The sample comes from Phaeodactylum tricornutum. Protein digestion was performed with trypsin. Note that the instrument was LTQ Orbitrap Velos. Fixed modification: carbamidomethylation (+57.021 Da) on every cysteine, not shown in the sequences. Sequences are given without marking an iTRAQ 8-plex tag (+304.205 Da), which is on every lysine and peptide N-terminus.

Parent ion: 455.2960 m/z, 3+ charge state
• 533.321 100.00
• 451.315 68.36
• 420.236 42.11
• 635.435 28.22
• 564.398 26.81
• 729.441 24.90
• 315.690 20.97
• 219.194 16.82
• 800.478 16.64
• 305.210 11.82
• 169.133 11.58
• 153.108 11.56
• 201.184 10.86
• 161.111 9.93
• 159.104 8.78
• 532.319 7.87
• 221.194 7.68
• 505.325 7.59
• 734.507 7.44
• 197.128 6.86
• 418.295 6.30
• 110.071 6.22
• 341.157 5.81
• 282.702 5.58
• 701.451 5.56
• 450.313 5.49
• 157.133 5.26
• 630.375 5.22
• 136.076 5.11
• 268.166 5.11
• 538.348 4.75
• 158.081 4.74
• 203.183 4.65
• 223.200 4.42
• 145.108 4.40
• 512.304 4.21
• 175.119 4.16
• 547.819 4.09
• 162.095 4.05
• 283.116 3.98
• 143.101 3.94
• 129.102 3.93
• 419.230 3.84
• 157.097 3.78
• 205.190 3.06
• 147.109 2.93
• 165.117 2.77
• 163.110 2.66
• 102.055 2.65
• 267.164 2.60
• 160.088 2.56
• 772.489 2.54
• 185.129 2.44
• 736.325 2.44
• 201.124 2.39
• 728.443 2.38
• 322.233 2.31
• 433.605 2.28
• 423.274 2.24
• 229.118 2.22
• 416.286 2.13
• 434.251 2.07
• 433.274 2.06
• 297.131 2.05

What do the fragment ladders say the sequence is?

The precursor appears at m/z 455.2960 with charge 3+; its neutral mass is 1362.866 Da.

From the C-terminus, the y series, with water plus one proton (19.018) as its origin:
y1 451.315: +432.297 = K(+304.21)
y2 564.398: +113.083 = L/I
y3 635.435: +71.037 = A
y4 734.507: +99.072 = V
Final y -> MH+: 629.37 = residues left unassigned

b ladder as read from the N-terminus, with a proton (1.007) as the base:
b1 420.236: +419.229 = D with the terminal +304.21
b2 533.321: +113.085 = L/I
b3 630.375: +97.054 = P
b4 729.441: +99.066 = V
b5 800.478: +71.037 = A
What remains between the final b ion and the whole peptide (MH+, less water)? 545.38 = tentatively K(+304.21) + L/I, order unknown

The peptide assignment is DLPVALK, for which the calculated mass is 1362.870 Da. The steps do not tell L from I, so the letters chosen there are not shown by the ladders.

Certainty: very strong
Fragment annotation: {"157.13": "internal-AL-CO", "169.13": "internal-PV-CO", "185.13": "internal-AL", "197.13": "internal-PV", "268.17": "internal-PVA", "282.70": "y2++", "305.21": "intact tag", "416.29": "y5++", "420.24": "b1", "451.32": "y1", "505.33": "a2", "533.32": "b2", "564.40": "y2", "630.38": "b3", "635.44": "y3", "701.45": "a4", "729.44": "b4", "734.51": "y4", "800.48": "b5"}